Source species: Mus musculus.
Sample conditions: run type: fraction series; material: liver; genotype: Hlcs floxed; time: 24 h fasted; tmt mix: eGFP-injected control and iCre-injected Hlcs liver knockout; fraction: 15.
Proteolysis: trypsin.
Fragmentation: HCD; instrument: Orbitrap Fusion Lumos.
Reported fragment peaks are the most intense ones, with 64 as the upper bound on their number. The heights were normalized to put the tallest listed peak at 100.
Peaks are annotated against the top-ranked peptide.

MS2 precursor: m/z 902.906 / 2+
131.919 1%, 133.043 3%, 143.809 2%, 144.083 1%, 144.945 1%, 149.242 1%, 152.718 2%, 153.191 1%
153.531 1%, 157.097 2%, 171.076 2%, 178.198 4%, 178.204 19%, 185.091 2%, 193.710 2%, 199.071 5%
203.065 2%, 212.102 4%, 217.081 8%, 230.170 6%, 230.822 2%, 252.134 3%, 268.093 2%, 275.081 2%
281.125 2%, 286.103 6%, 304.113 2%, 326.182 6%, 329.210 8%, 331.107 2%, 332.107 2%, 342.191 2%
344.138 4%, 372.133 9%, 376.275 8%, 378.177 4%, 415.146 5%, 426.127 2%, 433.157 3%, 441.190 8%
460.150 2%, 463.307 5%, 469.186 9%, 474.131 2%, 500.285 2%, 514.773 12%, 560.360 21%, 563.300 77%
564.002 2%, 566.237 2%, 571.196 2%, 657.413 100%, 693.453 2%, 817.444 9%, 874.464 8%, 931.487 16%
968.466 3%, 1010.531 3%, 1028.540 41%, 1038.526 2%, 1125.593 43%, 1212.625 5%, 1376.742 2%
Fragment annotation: y1 +K[TMT6plex] = 376.275, y2 +S = 463.307, y3 +P = 560.360, y4 +P = 657.413, y5 +C[Carbamidomethyl] = 817.444, y6 +G = 874.464, y7 +G = 931.487, y8 +P = 1028.540, y8(2+) = 514.773, y9 +P = 1125.593, y9(2+) = 563.300, y10 +S = 1212.625, b2 +TD = 217.081, b3 +S = 304.113, b4 +E = 433.157, y8-18 = 1010.531, b2-18 = 199.071, b3-18 = 286.103, b4-18 = 415.146, int(SP-28) = 157.097, int(SP) = 185.091, int(DS) = 203.065, int(PGG) = 212.102, int(PPG) = 252.134, int(GGC[Carbamidomethyl]) = 275.081, int(DSE) = 332.107, int(PGGC[Carbamidomethyl]) = 372.133, int(PPGGC[Carbamidomethyl]) = 469.186, int(PPGGC[Carbamidomethyl]P) = 566.237, imm. C(cam) = 133.043, whole tag = 230.170
Sequence: TDSEC[Carbamidomethyl]SPPGGC[Carbamidomethyl]PPSK[TMT6plex], firm
PTMs: carbamidomethylation on C5, carbamidomethylation on C11 and a TMT 6/10/11-plex tag on K15
Intensity explained: 81%
Cleavages seen: 13 of 14
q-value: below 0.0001
Order not shown by the fragments: T1-D2